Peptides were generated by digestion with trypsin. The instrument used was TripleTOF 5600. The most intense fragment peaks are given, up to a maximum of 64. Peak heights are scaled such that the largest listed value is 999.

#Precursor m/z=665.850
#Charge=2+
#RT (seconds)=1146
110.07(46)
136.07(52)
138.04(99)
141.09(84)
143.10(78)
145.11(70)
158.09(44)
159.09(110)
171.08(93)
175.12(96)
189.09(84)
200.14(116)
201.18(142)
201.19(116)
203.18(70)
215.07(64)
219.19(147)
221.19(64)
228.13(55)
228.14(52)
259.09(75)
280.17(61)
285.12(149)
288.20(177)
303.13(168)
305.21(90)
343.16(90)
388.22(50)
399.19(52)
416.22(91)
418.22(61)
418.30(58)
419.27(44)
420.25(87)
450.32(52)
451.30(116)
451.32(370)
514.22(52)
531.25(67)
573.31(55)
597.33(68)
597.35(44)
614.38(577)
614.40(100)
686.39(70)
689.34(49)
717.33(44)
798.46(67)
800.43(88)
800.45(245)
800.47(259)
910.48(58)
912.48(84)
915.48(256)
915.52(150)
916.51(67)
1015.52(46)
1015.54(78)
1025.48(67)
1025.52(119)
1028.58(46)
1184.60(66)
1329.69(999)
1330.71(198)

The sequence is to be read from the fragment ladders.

For precursor m/z 665.850 and charge 2+: neutral mass 1329.685 Da.

y series (read from the C-terminus; start 19.018, water plus a proton):
y1 451.32: +432.30 = K(+304.21)
y2 614.38: +163.06 = Y
y3 800.45: +186.07 = W
y4 915.48: +115.03 = D
y5 1028.58: +113.10 = L/I
End of the y ladder to MH+: 302.11 = a stretch that the mass alone does not identify

b-ion ladder, read starting at the N-terminus, from a single proton (1.007):
b2 189.09: +188.08 = a gap (could be S + T, in either order)
b3 303.13: +114.04 = N
b4 416.22: +113.09 = L/I
b5 531.25: +115.03 = D
b6 717.33: +186.08 = W
MH+ - H2O - last b ion: 595.35 = a gap (could be K(+304.21) + Y, in either order)

So far the sequence reads [188.08]NLDWYK[iTRAQ8plex], with masses in place of the unread parts. Any L could be I.

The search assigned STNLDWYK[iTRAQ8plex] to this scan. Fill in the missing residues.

188.08: ST, 188.080 by calculation
Calculated mass 1329.687 Da; observed 1329.685 Da.

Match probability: 99%
Identified fragments: y1+ (451.32), y2+ (614.38), y3+ (800.45), y4+ (915.48), y5+ (1028.58), b2+ (189.09), b3+ (303.13), b4+ (416.22), b5+ (531.25), b6+ (717.33), y2-NH3+ (597.35), b2-H2O+ (171.08), b3-H2O+ (285.12), b4-NH3+ (399.19), b5-NH3+ (514.22), a4+ (388.22), internal NLD (343.16), immonium Y (136.07), immonium W (159.09)